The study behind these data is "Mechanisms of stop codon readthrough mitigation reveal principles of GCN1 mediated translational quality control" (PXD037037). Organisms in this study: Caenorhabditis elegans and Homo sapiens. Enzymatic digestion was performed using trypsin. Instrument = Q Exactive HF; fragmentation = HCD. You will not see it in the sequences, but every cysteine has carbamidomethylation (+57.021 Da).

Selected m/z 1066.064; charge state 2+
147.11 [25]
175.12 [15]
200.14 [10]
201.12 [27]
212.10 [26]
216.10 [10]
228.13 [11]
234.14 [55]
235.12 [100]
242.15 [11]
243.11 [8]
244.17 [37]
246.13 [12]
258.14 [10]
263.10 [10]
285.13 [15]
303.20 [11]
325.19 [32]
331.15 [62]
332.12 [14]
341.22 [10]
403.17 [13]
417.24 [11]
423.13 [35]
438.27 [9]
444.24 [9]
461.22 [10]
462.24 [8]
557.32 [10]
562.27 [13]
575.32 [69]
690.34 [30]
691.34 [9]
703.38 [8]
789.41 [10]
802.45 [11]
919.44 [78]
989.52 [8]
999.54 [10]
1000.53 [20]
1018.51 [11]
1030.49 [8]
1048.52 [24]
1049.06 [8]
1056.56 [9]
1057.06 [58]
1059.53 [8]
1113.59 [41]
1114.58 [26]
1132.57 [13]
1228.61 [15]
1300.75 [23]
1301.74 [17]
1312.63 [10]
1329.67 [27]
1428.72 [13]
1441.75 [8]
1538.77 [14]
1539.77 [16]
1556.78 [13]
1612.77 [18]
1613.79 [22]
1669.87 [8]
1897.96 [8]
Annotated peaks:
| m/z | ion |
|---|---|
| 147.11 | y_1 |
| 200.14 | internal-NL-CO |
| 201.12 | internal-VT |
| 212.10 | internal-PN |
| 216.10 | internal-TN |
| 228.13 | internal-NL |
| 235.12 | b_2 |
| 242.15 | internal-LQ |
| 303.20 | y_3 |
| 325.19 | internal-PNL |
| 331.15 | b_3-H2O |
| 341.22 | internal-NLL |
| 417.24 | y_4 |
| 444.24 | b_4-H2O |
| 462.24 | b_4 |
| 557.32 | b_5-H2O |
| 575.32 | y_6 |
| 690.34 | y_7 |
| 703.38 | b_6 |
| 789.41 | y_8 |
| 802.45 | b_7 |
| 999.54 | y_10 |
| 1000.53 | b_9-H2O |
| 1018.51 | b_9 |
| 1056.56 | y_11 |
| 1057.06 | parent-H2O++ |
| 1113.59 | y_12 |
| 1114.58 | b_11-H2O |
| 1132.57 | b_11 |
| 1228.61 | y_13 |
| 1312.63 | y_14-NH3 |
| 1329.67 | y_14 |
| 1428.72 | y_15 |
| 1538.77 | b_15-H2O |
| 1539.77 | b_15-NH3 |
| 1556.78 | b_15 |
| 1669.87 | y_17 |
First choice: HPNLLQVTDGGPLVDGTNGVK [firm]
PTMs: none | Theoretical neutral mass: 2130.1069 Da | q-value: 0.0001 | Neutral mass: 2130.113 Da | Order taken from the database: H1-P2, N3-L4, L5-Q6, P12-L13, G16-T17, G19-V20